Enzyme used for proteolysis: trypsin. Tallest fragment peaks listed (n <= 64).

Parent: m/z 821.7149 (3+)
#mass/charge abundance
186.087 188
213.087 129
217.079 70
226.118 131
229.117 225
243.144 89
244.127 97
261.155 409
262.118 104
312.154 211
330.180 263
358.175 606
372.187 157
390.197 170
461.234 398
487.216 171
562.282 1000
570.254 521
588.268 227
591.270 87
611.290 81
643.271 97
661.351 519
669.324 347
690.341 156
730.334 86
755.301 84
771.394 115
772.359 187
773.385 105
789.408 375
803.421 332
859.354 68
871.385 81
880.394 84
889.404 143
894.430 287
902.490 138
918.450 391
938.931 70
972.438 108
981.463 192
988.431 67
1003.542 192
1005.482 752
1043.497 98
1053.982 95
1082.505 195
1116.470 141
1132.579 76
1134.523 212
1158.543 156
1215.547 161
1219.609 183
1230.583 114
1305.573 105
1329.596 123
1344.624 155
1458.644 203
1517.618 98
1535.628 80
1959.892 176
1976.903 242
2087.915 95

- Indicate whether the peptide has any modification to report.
  Yes. Modification list: cyclisation to pyroglutamate on the N-terminus.

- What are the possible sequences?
  [Gln->pyro-Glu]-QFVETVNKNDGNESEQVTAENK
Chance of being right: 99%

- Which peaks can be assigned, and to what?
  217.079: int ES
229.117: int VE
243.144: y2-H2O
244.127: y2-NH3
261.155: y2
330.180: a3
358.175: b3
372.187: y3-H2O
390.197: y3
461.234: y4
487.216: b4
562.282: y5
570.254: b5-H2O
588.268: b5
661.351: y6
669.324: b6-H2O
771.394: y7-H2O
789.408: y7
880.394: y16-NH3 2+
918.450: y8
1005.482: y9
1134.523: y10
1158.543: b10
1215.547: b11
1305.573: y12
1329.596: b12
1458.644: b13
1517.618: y14-NH3
1959.892: y18-NH3
1976.903: y18

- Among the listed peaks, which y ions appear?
  y2, y3, y4, y5, y6, y7, y8, y9, y10, y12 and y18.

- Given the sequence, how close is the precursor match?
  theoretical_mz=821.7139; error=+1.3 ppm.

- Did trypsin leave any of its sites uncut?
  1: after K8.

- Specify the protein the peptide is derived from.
  Mannose-6-phosphate isomerase (SMACR_06928, A0A8S8ZS65), residues 125 to 146.